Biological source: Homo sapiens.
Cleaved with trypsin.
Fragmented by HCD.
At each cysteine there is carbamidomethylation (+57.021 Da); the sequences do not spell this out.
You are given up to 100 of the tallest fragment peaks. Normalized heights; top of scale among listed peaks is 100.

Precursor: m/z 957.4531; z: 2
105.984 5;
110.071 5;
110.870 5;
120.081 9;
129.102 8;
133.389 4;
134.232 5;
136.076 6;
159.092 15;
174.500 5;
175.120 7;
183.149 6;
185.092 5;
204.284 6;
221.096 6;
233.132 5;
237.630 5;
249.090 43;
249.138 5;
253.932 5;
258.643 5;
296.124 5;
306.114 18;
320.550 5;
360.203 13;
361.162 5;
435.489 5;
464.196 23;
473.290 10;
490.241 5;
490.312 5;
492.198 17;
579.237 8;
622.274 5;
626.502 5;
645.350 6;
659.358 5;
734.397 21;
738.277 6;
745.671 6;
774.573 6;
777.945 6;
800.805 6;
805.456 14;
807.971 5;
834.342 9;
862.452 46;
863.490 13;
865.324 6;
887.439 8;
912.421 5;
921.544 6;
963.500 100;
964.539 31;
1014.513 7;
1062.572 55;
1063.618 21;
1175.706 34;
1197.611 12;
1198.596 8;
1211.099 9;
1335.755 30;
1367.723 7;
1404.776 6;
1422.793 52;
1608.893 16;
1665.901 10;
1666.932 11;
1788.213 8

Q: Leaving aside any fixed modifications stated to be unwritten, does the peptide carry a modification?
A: Yes, record oxidation on M1.

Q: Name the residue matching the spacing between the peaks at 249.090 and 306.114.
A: Peak-to-peak difference 57.024; matches glycine (G), residue mass 57.021.

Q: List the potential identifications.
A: M(ox)TGWSCLVTGAGGFLGQR, very high

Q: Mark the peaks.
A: Imm-F at 120.08 | Imm-W at 159.09 | y1 at 175.12 | b2-CH4SO at 185.09 | a2 at 221.10 | b2 at 249.09 | b3 at 306.11 | y3 at 360.20 | a4 at 464.20 | y4 at 473.29 | b4 at 492.20 | y7 at 734.40 | b7-H2O at 834.34 | y9 at 862.45 | y10 at 963.50 | y11 at 1062.57

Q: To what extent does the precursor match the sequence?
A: Theoretical m/z 957.4535; mass error -0.4 ppm.

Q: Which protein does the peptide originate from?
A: 3 beta-hydroxysteroid dehydrogenase/Delta 5-->4-isomerase type 1 (HSD3B1, P14060), residues 1 to 18.

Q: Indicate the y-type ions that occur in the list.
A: y1, y3, y4, y7, y9, y10 and y11.

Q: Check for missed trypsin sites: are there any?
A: Zero missed sites.